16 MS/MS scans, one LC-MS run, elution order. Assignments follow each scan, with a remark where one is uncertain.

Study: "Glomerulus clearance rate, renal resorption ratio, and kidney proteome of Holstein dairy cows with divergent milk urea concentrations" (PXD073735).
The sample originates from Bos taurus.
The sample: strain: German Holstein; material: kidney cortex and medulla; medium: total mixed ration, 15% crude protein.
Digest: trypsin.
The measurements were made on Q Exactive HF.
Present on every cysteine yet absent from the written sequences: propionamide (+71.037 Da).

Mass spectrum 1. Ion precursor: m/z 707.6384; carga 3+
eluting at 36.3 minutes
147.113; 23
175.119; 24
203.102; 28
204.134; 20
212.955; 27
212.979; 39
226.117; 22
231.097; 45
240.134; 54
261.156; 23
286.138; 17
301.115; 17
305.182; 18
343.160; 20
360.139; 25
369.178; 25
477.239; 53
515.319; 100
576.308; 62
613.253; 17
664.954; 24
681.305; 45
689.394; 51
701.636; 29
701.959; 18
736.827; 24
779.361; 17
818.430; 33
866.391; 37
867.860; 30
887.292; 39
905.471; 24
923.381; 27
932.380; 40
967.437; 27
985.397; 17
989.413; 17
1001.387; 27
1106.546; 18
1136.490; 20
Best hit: unidentified

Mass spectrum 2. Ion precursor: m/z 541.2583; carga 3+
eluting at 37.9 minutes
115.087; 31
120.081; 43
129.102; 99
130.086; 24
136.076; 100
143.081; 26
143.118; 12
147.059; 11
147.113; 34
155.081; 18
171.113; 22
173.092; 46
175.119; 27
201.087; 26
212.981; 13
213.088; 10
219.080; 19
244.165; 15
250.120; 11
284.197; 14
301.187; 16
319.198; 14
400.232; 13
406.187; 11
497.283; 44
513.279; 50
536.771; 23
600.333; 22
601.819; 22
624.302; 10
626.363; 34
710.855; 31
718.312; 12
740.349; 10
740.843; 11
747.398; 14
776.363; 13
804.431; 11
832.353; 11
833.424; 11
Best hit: AADDKEACFAVEGPK
Reliability: 90%
Modified residues: only the fixed ones
Calculated monoisotopic mass: 1620.7454 Da
Protein match: Albumin (ALB, P02769)
Cleavage: one end was not made by the enzyme
What each peak is:
115.087	a2
120.081	imm(F)
129.102	y1-H2O
130.086	y1-NH3
143.081	b2
147.113	y1
244.165	y2
301.187	y3
600.333	y6
740.349	y13²⁺
747.398	y7

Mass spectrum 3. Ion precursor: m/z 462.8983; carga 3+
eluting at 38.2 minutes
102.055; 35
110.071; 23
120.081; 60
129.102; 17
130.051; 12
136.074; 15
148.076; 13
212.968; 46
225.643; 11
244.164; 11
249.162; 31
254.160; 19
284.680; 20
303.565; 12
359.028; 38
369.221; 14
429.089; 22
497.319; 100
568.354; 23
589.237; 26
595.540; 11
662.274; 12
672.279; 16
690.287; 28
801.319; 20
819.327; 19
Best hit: (+27.99)-FFHETEAPRPK
Reliability: 85%
Alternatives: something unlisted [15%]
Modified residues: formylation on the N-terminus
Calculated monoisotopic mass: 1385.6728 Da
Protein match: NADH dehydrogenase [ubiquinone] 1 alpha subcomplex subunit 6 (NDUFA6, Q02366)
What each peak is:
102.055	imm(E)
110.071	imm(H)
120.081	imm(F)
129.102	y1-H2O
148.076	a1
244.164	y2
249.162	y4²⁺
254.160	int PR
284.680	y5²⁺
497.319	y4
568.354	y5
589.237	b4
672.279	b5-H2O
690.287	b5
801.319	b6-H2O
819.327	b6

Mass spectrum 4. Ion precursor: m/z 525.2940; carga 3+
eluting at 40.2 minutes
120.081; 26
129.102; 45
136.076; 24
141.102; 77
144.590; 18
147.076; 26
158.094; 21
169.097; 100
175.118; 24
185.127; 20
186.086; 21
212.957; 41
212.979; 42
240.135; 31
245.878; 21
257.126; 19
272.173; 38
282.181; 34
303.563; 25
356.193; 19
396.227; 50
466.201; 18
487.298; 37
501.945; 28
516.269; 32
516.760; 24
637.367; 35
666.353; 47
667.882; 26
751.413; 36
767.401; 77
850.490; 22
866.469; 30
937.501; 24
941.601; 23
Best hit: no confident match

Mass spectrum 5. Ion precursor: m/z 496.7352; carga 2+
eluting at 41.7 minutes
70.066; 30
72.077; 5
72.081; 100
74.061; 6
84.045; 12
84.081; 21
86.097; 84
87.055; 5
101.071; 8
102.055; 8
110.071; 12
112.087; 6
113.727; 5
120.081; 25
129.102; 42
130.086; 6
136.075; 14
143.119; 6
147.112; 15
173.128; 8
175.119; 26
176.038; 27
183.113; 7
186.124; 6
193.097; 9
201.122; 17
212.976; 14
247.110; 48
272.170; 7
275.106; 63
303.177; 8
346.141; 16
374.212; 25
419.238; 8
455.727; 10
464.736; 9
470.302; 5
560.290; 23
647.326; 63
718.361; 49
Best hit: (+27.99)-M(+15.99)VASWAQR
Reliability: 90%
Modified residues: formylation on the N-terminus and oxidation on M1
Calculated monoisotopic mass: 991.4546 Da
Protein match: Ribosyldihydronicotinamide dehydrogenase [quinone] (NQO2, Q3SZT2)
What each peak is:
72.081	imm(V)
84.045	imm(Q-NH3)
101.071	imm(Q)
112.087	imm(R-NH3)
175.119	y1
176.038	b1
247.110	a2
275.106	b2
303.177	y2
346.141	b3
374.212	y3
464.736	parent-CH4SO²⁺
560.290	y4
647.326	y5
718.361	y6

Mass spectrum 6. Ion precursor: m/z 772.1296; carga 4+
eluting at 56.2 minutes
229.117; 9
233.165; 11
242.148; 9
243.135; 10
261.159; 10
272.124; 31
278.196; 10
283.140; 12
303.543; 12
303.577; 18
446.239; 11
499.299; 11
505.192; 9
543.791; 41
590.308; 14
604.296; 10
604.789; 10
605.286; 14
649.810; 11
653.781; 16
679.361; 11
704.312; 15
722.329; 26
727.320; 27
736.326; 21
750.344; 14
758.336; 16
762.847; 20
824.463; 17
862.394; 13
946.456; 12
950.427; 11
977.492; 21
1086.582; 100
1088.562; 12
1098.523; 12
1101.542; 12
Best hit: AAELSSELLTDHSASDSQGVPANTLTVENK as its M+1 isotope
Reliability: 60%
Alternatives: something unlisted [40%]
What each peak is:
261.159	y2
272.124	b3
283.140	int PAN
543.791	y10²⁺
590.308	y5
950.427	b19²⁺
1086.582	y10

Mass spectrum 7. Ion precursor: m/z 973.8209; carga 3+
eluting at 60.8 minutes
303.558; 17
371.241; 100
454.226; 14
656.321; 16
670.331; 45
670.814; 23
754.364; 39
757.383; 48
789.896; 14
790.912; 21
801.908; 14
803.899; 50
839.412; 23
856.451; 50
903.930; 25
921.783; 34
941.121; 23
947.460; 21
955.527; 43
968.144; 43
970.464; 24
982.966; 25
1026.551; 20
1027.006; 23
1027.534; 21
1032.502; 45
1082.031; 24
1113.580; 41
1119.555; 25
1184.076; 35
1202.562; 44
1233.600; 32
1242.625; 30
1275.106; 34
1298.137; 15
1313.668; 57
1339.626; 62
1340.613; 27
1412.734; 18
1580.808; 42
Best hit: VGPAEVENALAEHPAVAESAVVSSPDPVR and a sodium ion in place of a proton (+21.982 Da), position not fixed by the fragments
Reliability: 90%
Protein match: Acyl-coenzyme A synthetase ACSM1, mitochondrial (ACSM1, Q9BEA2)
What each peak is:
371.241	y3
454.226	b5
754.364	b15²⁺
757.383	y7
790.912	y16²⁺
803.899	b16²⁺
839.412	b17²⁺
856.451	y8
903.930	b18²⁺
921.783	y27³⁺
947.460	b19²⁺
955.527	y9
968.144	parent-NH3³⁺
970.464	y19²⁺
982.966	b20²⁺
1026.551	y10
1027.006	y20²⁺
1032.502	b21²⁺
1082.031	b22²⁺
1113.580	y11
1119.555	y22²⁺
1184.076	y23²⁺
1202.562	b12
1233.600	y24²⁺
1242.625	y12
1275.106	b26²⁺
1298.137	y25²⁺
1313.668	y13
1339.626	b13
1412.734	y14
1580.808	y16

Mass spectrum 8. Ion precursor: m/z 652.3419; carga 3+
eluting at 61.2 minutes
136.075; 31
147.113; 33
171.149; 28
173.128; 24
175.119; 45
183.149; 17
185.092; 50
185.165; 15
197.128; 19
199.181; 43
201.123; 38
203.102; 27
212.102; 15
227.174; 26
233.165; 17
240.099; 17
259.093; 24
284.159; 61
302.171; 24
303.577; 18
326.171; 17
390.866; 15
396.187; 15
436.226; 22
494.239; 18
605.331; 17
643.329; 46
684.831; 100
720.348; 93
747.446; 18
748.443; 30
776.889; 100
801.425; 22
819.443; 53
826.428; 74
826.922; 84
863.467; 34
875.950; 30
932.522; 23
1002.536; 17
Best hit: TTVVLAPLGDDFRYTER as its M+2 isotope
Reliability: 90%
Modified residues: none
Calculated monoisotopic mass: 1952.0003 Da
Protein match: Alpha-mannosidase (MAN2A1, F1N7T2)
What each peak is:
136.075	imm(Y)
173.128	int TV-CO
175.119	y1
185.092	b2-H2O
201.123	int TV
203.102	b2
284.159	b3-H2O
302.171	b3
436.226	y6²⁺
684.831	y11²⁺
720.348	y12²⁺
776.889	y13²⁺
826.428	y14²⁺
826.922	y14²⁺ isotope
875.950	y15²⁺

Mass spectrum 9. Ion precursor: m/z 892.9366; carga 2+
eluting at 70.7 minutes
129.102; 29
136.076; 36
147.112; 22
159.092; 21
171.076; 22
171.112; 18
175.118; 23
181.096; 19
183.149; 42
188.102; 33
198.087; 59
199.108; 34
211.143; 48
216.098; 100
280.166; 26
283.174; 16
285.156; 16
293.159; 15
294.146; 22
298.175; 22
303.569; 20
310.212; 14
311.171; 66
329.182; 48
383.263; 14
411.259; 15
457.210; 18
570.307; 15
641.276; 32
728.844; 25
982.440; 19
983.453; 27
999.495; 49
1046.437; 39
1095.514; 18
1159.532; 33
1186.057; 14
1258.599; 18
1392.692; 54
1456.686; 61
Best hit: NTLPTVISNWW(+15.99)YM(+15.99)K
Reliability: 40%
Alternatives: NTLPTVISNW(+15.99)WYM(+15.99)K [35%]; something unlisted [25%]
Positional isomers that this scan does not fully resolve.
What each peak is, assuming the first:
129.102	y1-H2O
136.076	imm(Y)
147.112	y1
159.092	imm(W)
171.112	int PT-CO
181.096	int PT-H2O
183.149	int LP-CO
188.102	a2
198.087	b2-H2O
199.108	int PT
211.143	int LP
216.098	b2
280.166	int PTV-H2O
294.146	y2
298.175	int PTV
311.171	b3-H2O
329.182	b3
411.259	int LPTV
457.210	y3
641.276	y4-H2O
728.844	y11²⁺
982.440	y7-CH4SO
1046.437	y7
1159.532	y8
1258.599	y9
1392.692	y11-CH4SO
1456.686	y11

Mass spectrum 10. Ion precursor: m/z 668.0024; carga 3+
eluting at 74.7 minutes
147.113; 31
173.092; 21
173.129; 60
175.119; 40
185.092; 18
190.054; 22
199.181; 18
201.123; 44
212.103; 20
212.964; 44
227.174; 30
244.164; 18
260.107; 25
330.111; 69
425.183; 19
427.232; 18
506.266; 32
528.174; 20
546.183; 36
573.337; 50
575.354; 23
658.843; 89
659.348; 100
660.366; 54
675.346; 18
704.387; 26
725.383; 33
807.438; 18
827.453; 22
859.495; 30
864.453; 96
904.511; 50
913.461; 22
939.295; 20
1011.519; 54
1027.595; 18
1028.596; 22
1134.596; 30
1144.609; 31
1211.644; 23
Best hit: EAM(+15.99)TDIISLFGFSPNSKK as its M+1 isotope
Reliability: 90%
Modified residues: oxidation on M3
Calculated monoisotopic mass: 1999.9925 Da
Protein match: Carnitine O-palmitoyltransferase 1, muscle isoform (CPT1A, A0A3Q1M507)
What each peak is:
147.113	y1
173.092	a2
330.111	b3-H2O
427.232	int PNSK
506.266	y9²⁺
546.183	b5-H2O
573.337	y5
660.366	y6
807.438	y7
827.453	y15²⁺
864.453	y8
1011.519	y9
1211.644	y11

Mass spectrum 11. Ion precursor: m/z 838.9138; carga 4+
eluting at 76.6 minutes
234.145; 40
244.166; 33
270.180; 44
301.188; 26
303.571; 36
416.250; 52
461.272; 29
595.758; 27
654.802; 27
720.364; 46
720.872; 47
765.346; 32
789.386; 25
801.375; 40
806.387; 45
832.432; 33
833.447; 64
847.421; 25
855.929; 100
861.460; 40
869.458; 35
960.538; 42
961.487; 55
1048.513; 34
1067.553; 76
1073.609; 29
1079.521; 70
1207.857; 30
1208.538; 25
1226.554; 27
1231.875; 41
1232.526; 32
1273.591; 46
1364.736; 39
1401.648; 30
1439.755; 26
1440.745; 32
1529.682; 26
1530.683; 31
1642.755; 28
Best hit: TVIGDHGDEQSSVFGIPVLQD(-18.01)GASEEEINLSK
Reliability: 35%
Alternatives: something unlisted [65%]
What each peak is:
234.145	y2
270.180	int VIG
461.272	y4
765.346	b15²⁺
832.432	y7
847.421	y16-NH3²⁺
855.929	y16²⁺
961.487	y8
1048.513	y9
1273.591	y12
1401.648	y13
1529.682	b15
1530.683	b15 isotope
1642.755	b16

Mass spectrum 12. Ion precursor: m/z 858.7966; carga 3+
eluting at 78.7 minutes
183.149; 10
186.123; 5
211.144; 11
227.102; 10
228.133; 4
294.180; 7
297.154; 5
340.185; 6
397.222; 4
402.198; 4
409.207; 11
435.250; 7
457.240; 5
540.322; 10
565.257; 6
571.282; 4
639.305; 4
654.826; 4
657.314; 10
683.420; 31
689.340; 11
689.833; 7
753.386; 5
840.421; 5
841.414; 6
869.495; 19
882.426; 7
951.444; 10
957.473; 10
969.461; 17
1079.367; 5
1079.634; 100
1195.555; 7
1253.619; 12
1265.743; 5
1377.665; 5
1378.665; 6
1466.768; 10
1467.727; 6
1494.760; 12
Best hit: EEERLPQSPELSVPIWPVLQAR as its M+1 isotope
Reliability: 90%
Modified residues: none
Calculated monoisotopic mass: 2572.3649 Da
Protein match: Protein deacetylase HDAC6 (HDAC6, A0A3Q1MFK1)
What each peak is:
183.149	int LP-CO
211.144	int LP
227.102	int PE
340.185	int PEL
397.222	int PIW
435.250	y7²⁺
540.322	y9²⁺
639.305	b5-H2O
654.826	b11²⁺
657.314	b5
683.420	y6
689.340	b12-H2O²⁺
689.833	b12-NH3²⁺
869.495	y7
882.426	b7
951.444	b8-H2O
969.461	b8
1079.634	y9
1195.555	b10
1265.743	y11
1377.665	b12-H2O
1378.665	b12-NH3
1494.760	b13

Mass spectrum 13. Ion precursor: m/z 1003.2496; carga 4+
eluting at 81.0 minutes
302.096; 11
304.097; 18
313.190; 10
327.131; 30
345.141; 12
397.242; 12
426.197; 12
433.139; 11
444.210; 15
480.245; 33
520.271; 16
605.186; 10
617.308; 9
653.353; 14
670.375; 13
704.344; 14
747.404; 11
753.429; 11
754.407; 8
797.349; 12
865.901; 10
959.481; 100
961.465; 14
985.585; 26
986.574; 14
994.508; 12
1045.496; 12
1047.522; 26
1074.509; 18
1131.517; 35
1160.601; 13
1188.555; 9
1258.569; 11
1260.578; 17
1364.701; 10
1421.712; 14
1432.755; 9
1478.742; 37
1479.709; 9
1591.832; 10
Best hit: ESQVLLTLTNPVENLTHVTLLECEEGDPDNINSTAK as its M+2 isotope
Reliability: 75%
Alternatives: ESQVLLTLTN(+0.98)PVENLTHVTLLECEEGDPDNINSTAK as its M+1 isotope [10%]; ESQVLLTLTNPVEN(+0.98)LTHVTLLECEEGDPDNINSTAK as its M+1 isotope [5%]
The 1 Da shift has two readings: isotope or deamidation.
Protein match: Dynactin subunit 4 (DCTN4, E1BBI8)
What each peak is, assuming the first:
302.096	int EGD
304.097	int EC
327.131	b3-H2O
345.141	b3
426.197	b4-H2O
433.139	int ECE
444.210	b4
480.245	y9²⁺
520.271	y5
653.353	b6-NH3
670.375	b6
747.404	y7
753.429	b7-H2O
754.407	b7-NH3
959.481	y9
1074.509	y10
1131.517	y11
1260.578	y12

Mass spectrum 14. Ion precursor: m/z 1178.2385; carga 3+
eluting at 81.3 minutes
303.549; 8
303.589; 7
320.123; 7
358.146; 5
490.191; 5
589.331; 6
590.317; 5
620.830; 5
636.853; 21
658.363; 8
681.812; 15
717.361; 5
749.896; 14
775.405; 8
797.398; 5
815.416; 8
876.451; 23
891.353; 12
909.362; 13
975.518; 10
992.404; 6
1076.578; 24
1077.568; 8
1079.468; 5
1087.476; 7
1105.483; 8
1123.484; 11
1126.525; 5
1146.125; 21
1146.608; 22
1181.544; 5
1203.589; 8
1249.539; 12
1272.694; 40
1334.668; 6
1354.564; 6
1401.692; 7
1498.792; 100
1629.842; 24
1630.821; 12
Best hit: CGDTSSSTVTLGCLVSSYMPEPVTVTWNSGALK
Reliability: 90%
Modified residues: only the fixed ones
Calculated monoisotopic mass: 3531.6572 Da
Protein match: Ig-like domain-containing protein (A0A3Q1LPG0)
What each peak is:
358.146	int MPE
589.331	y6
636.853	y12²⁺
749.896	y14²⁺
775.405	y7
815.416	y15²⁺
876.451	y8
891.353	b9-H2O
909.362	b9
975.518	y9
992.404	b10-H2O
1076.578	y10
1105.483	b11-H2O
1123.484	b11
1272.694	y12
1354.564	b13
1498.792	y14
1629.842	y15

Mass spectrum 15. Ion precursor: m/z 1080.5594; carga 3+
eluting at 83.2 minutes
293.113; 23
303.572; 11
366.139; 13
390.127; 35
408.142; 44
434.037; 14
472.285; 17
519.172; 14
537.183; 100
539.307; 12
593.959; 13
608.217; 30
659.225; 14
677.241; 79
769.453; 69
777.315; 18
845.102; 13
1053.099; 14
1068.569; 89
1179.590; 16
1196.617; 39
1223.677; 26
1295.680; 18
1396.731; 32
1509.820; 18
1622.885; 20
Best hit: (+27.99)-ESYEASVPISTPAGSLLLTVQPSDPLSSPLR
Reliability: 40%
Alternatives: something unlisted [60%]
What each peak is:
293.113	int YE
390.127	b3-H2O
408.142	b3
472.285	y4
519.172	b4-H2O
537.183	b4
608.217	b5
677.241	b6-H2O
769.453	y7
1068.569	y10
1179.590	y11-NH3
1196.617	y11
1223.677	y24²⁺
1295.680	y12
1396.731	y13
1509.820	y14
1622.885	y15

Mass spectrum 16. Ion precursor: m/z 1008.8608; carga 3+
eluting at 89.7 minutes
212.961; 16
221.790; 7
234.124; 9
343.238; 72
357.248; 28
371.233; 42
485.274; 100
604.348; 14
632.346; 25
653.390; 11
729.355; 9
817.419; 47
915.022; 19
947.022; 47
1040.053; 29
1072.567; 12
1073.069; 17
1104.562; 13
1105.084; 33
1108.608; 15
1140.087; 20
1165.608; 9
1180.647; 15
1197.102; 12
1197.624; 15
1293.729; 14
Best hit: RTLNFNAEGEPELLM(+15.99)LANWRPAQPLK
Reliability: 90%
Modified residues: oxidation on M15
Calculated monoisotopic mass: 3023.5651 Da
Protein match: Carbonic anhydrase 2 (CA2, P00921)
Cleavage: one end was not made by the enzyme
What each peak is:
343.238	a3
357.248	y3
371.233	b3
485.274	b4
604.348	a5
632.346	b5
653.390	y6
729.355	b6-NH3
817.419	b7
915.022	y16-CH4SO²⁺
947.022	y16²⁺
1040.053	y18²⁺
1072.567	y19-CH4SO²⁺
1073.069	y19-CH4SO²⁺ isotope
1104.562	y19²⁺
1140.087	y20²⁺
1180.647	y10
1197.102	y21²⁺
1293.729	y11